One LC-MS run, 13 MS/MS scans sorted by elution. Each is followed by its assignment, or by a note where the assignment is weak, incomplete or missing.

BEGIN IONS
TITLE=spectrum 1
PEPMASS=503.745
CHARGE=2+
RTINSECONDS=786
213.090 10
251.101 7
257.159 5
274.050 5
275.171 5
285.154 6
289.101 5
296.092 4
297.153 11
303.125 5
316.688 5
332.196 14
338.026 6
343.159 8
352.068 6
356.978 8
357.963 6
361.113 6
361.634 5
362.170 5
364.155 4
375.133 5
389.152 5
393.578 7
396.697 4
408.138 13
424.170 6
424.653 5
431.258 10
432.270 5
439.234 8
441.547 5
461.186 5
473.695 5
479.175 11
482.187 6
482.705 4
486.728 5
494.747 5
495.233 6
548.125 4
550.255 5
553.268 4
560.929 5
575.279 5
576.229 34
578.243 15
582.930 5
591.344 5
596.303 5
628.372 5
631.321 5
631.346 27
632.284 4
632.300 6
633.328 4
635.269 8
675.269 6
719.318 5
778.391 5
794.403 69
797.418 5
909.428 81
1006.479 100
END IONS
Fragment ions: y2 275.171 | y3 332.196 | y4 431.258 | y6 631.346 | y7 794.403 | y8 909.428 | b2 213.090 | b5 576.229 | y2-H2O 257.159 | precursor-H2O++ 494.747 | precursor-NH3++ 495.233 | precursor 1006.479 | internal-VGQ 285.154 | internal-DYE 408.138 | internal-DYEA 479.175
Call: PDYEAVGQK
Posterior probability: 99%
PTMs: none | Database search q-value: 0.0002 | Source protein: Beta-barrel porin type 2 (CCNA_00162, A0A0H3C3X1) | Protein's organism: Caulobacter vibrioides

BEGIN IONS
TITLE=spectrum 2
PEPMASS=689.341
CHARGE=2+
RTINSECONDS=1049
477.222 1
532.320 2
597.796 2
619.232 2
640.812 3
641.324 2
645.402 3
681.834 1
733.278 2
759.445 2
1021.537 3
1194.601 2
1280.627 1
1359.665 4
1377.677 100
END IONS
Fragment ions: y5 532.320 | y6 645.402 | y7 759.445 | y9 1021.537 | y12 1280.627 | y12++ 640.812 | b6 619.232 | b7 733.278 | precursor 1377.677
Call: PSGDFDNLGATKR
Posterior probability: 90%
PTMs: none | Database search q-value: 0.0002 | Source protein: TonB-dependent receptor (CCNA_01859, A0A0H3C8C8) | Protein's organism: Caulobacter vibrioides | Cleavage: one end was not made by the enzyme

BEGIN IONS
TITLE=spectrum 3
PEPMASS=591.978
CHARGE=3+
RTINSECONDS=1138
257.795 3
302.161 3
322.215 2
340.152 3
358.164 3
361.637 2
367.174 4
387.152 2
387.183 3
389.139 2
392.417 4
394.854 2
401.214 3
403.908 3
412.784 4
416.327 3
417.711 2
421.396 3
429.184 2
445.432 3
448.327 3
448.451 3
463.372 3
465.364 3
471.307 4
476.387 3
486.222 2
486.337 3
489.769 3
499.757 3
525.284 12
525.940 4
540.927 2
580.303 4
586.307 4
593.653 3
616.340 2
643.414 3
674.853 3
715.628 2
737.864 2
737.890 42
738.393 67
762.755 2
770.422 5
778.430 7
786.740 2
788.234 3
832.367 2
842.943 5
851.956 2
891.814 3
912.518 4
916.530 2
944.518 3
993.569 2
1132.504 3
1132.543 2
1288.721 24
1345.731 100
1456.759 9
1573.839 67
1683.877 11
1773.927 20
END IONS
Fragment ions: y5 643.414 | y5++ 322.215 | y8 912.518 | y10++ 616.340 | y11 1288.721 | y12 1345.731 | y13++ 737.890 | y14 1573.839 | y14+++ 525.284 | y15++ 851.956 | b5 486.222 | y13-H2O 1456.759 | y14-H2O++ 778.430 | y15-H2O++ 842.943 | precursor-NH3+++ 586.307 | precursor 1773.927 | y13++ iso1 738.393
Call: AEVEGGYRPGDLK(+57.02)AVR
Posterior probability: 70%
Next best: other (prob. 30%)

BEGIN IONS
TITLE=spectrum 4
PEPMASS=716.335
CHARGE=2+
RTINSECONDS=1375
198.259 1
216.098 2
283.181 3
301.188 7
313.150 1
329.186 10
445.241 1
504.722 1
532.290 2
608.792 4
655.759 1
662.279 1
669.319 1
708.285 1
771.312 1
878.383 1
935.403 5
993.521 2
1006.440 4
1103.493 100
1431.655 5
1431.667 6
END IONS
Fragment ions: y4 532.290 | y7 878.383 | y8 935.403 | y9 1006.440 | y10 1103.493 | y11++ 608.792 | b3 216.098 | b4 329.186 | a4 301.188 | precursor 1431.667
Call: GSAIPAGGC(+57.02)EAQWK
Posterior probability: 90%
PTMs: carbamidomethylation on C9 | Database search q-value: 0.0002 | Source protein: TonB-dependent receptor (CCNA_01021, A0A0H3C6A4) | Protein's organism: Caulobacter vibrioides | Cleavage: one end was not made by the enzyme

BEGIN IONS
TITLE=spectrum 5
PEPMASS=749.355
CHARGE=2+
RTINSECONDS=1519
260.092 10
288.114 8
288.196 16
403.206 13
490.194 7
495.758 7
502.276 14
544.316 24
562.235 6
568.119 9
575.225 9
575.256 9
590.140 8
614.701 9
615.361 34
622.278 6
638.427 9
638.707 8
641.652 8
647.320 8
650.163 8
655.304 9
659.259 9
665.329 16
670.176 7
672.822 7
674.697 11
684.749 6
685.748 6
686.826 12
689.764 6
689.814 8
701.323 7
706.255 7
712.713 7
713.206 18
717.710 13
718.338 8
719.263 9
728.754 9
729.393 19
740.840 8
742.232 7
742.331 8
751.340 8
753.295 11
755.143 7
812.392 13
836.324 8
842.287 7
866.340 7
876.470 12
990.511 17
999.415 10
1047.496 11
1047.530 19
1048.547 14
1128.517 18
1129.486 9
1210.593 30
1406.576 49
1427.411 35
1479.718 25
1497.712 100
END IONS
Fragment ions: y4 544.316 | y5 615.361 | y6 729.393 | y7 876.470 | y8 990.511 | y8++ 495.758 | y9 1047.530 | y10 1210.593 | b3 288.114 | y11-H2O++ 647.320 | b5-H2O 490.194 | b8-NH3 866.340 | precursor-NH3++ 740.840 | precursor 1497.712
Call: EGTYGNFNAQQLR
Posterior probability: 99%
PTMs: none | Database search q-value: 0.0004 | Source protein: TonB-dependent receptor (CCNA_01042, A0A0H3C705) | Protein's organism: Caulobacter vibrioides | Cleavage: one end was not made by the enzyme

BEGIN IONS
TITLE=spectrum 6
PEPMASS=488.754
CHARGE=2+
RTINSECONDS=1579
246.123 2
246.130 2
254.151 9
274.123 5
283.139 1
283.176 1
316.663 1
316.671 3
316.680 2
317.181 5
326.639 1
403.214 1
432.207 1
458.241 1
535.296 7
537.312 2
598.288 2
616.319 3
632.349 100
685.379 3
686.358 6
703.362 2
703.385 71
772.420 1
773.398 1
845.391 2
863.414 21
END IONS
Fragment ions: y5 535.296 | y6 632.349 | y6++ 316.680 | y7 703.385 | y8 863.414 | y8++ 432.207 | b2 274.123 | y7-NH3 686.358 | internal-APGG 283.139
Call: LC(+57.02)APGGVFR
Posterior probability: 50%
Next best: IC(+57.02)APGGVFR (prob. 50%)
I/L variants: identical fragment masses.

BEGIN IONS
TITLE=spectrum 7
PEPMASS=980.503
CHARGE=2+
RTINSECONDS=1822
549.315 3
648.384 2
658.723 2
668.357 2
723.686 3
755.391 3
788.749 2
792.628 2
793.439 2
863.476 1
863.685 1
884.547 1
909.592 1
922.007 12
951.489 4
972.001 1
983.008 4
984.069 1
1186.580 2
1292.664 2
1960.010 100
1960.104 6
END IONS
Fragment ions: y4 549.315 | y5 648.384 | y8 863.476 | y12 1292.664 | b6 668.357 | b7 755.391 | precursor-NH3++ 972.001 | precursor 1960.010
Call: PLEAEKSDNLSAGVVFQR
Posterior probability: 90%
PTMs: none | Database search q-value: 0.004 | Source protein: TonB-dependent outer membrane receptor (CCNA_01738, A0A0H3C848) | Protein's organism: Caulobacter vibrioides

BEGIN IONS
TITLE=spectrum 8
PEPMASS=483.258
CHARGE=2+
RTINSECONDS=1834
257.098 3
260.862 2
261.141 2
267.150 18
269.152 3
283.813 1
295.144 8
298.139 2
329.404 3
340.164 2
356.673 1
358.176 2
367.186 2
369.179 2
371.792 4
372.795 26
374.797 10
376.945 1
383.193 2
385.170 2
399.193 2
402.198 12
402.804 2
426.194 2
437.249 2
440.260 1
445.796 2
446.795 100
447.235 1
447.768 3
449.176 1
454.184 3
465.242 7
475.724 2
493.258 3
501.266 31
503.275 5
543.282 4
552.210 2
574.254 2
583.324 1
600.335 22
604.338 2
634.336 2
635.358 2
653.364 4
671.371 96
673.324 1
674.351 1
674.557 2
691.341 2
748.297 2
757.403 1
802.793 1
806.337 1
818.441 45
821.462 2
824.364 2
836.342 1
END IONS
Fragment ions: y4 402.198 | y5 501.266 | y6 600.335 | y7 671.371 | y8 818.441 | b2 295.144 | y4-NH3 385.170 | y7-H2O 653.364 | b4-H2O 447.235 | a2 267.150 | internal-VDT(-18.01) 298.139
Call: FFAVVDT(-18.01)GK
Posterior probability: 45%
Next best: FFAVVD(-18.01)TGK (prob. 45%)
Too few site-determining ions to place the modification firmly.
Source protein: TonB-dependent receptor (CCNA_00210, A0A0H3C4Q2) | Protein's organism: Caulobacter vibrioides

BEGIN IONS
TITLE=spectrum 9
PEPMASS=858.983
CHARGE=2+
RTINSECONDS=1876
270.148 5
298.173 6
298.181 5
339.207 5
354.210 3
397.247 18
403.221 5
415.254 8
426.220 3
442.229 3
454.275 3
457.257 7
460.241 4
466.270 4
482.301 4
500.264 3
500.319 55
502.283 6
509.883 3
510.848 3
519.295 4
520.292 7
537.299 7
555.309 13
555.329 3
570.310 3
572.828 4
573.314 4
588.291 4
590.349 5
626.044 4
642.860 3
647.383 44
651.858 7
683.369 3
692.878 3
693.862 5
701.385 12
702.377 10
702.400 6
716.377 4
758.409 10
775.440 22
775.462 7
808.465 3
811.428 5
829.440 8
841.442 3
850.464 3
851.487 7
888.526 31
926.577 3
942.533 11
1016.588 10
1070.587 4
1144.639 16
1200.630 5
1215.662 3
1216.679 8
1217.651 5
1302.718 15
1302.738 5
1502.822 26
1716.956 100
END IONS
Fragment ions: y4 500.319 | y5 647.383 | y6 775.440 | y7 888.526 | y8 1016.588 | y9 1144.639 | y9++ 572.828 | y10 1215.662 | y11 1302.718 | y11++ 651.858 | y13 1502.822 | y14++ 808.465 | b4 415.254 | b5 502.283 | b6 573.314 | b7 701.385 | b8 829.440 | b9 942.533 | b10 1070.587 | b11 1217.651 | y6-NH3 758.409 | y11-H2O++ 642.860 | y12-NH3++ 692.878 | b3-H2O 298.173 | b4-H2O 397.247 | b6-H2O 555.309 | b7-H2O 683.369 | b8-H2O 811.428 | b11-NH3 1200.630 | precursor-NH3++ 850.464 | precursor 1716.956 | internal-PK(+57.02)A 354.210
Call: TITVSAQQLQFPK(+57.02)AK
Posterior probability: 65%
Next best: TITVSAQQLQFPKAK(+57.02) (prob. 5%); other (prob. 30%)
Too few site-determining ions to place the modification firmly.

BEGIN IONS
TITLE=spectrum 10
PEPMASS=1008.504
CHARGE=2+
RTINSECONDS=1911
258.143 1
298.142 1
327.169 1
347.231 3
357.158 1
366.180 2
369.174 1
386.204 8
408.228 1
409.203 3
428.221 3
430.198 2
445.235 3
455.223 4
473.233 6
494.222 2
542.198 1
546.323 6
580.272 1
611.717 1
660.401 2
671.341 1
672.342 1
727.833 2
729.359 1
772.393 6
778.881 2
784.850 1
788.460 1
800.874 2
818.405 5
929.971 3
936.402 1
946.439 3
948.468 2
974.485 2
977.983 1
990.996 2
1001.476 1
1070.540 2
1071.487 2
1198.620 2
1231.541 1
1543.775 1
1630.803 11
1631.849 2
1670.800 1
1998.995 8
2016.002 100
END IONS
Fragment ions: y3 347.231 | y5 546.323 | y10 1070.540 | y11 1198.620 | y14 1543.775 | y14++ 772.393 | y15 1630.803 | b4 386.204 | b5 473.233 | b7 671.341 | b8 818.405 | b4-NH3 369.174 | b5-H2O 455.223 | precursor 2016.002
Call: ASQVSPTFQN(-17.03)GEQIQASLK
Posterior probability: 25%
Next best: ASQVSPTFQNGEQ(-17.03)IQASLK (prob. 10%); other (prob. 65%)
Too few site-determining ions to place the modification firmly.

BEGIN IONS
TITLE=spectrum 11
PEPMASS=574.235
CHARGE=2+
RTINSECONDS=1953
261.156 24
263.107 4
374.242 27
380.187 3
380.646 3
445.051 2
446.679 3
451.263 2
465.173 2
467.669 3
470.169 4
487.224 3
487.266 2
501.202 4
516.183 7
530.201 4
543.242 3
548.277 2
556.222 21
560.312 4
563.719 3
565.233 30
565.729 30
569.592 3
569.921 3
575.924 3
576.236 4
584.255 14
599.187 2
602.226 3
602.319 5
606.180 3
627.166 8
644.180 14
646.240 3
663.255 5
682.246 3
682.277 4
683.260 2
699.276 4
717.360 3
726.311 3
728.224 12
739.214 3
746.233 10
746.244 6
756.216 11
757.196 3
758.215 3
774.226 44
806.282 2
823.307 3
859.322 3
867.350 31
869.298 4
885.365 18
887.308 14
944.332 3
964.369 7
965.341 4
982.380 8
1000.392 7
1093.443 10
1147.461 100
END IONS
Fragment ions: y3 261.156 | y4 374.242 | y6 560.312 | y7 699.276 | y8 885.365 | y9 1000.392 | b2 263.107 | b6 774.226 | b7 887.308 | b8 944.332 | y8-H2O 867.350 | y9-H2O 982.380 | b5-H2O 627.166 | b6-H2O 756.216 | b7-H2O 869.298 | a6 746.233 | a7 859.322 | precursor-H2O++ 565.233 | precursor-NH3++ 565.729 | precursor 1147.461
Call: FDWDGEIGGK with an aluminium ion in place of three protons (+23.958 Da) (unlocalised)
Posterior probability: 90%
Source protein: TonB dependent receptor (CCNA_03615, A0A0H3CDK2) | Protein's organism: Caulobacter vibrioides

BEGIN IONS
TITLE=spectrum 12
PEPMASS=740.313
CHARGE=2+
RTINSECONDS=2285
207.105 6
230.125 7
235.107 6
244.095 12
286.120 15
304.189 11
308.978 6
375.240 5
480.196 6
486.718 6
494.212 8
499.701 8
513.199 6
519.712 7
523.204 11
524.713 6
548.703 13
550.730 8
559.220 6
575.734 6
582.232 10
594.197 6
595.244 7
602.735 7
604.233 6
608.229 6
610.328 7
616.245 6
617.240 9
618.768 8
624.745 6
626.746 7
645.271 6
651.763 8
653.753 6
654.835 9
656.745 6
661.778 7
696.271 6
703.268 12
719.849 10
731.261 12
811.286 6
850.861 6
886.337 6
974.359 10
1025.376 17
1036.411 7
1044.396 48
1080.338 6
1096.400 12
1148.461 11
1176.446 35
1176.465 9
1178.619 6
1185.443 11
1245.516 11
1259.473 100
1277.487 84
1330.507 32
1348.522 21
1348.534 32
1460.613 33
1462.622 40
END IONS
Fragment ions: y3 304.189 | y11 1245.516 | b2 235.107 | b5 594.197 | b6 731.261 | b8 974.359 | b9++ 523.204 | b10 1176.446 | b11 1277.487 | b12 1348.522 | b11-H2O 1259.473 | b12-H2O 1330.507 | a6 703.268
Call: YADEDHWGAMTAL
Posterior probability: 99%
PTMs: none | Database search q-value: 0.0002 | Source protein: TonB-dependent receptor (CCNA_01859, A0A0H3C8C8) | Protein's organism: Caulobacter vibrioides | Cleavage: one end was not made by the enzyme

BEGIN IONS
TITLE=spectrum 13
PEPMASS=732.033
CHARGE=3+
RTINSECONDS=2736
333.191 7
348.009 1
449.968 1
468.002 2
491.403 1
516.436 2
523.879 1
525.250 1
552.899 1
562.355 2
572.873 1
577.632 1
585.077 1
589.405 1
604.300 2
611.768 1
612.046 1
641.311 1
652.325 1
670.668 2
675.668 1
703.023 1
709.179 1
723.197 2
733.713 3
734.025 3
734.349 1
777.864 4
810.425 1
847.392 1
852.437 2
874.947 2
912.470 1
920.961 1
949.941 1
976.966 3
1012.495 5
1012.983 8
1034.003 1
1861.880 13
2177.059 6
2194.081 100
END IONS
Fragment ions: y2 333.191 | y13++ 734.349 | y14++ 777.864 | y18++ 976.966 | y19++ 1012.495 | b10 912.470 | b19 1861.880 | y16-H2O++ 874.947 | precursor 2194.081
Call: AVADALVSQGVSQNVLGVDWK with a potassium ion in place of a proton (+37.956 Da) (unlocalised)
Posterior probability: 40%
Next best: other (prob. 60%)

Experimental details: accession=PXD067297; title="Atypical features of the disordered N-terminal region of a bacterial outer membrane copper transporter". The analysed material came from Caulobacter vibrioides NA1000. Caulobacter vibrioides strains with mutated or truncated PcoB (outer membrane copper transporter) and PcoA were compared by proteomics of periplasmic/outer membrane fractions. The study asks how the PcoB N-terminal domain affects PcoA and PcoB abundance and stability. Sample conditions: strain: NA1000; medium: PYE. Proteins were proteolysed with trypsin. MS used: timsTOF Pro.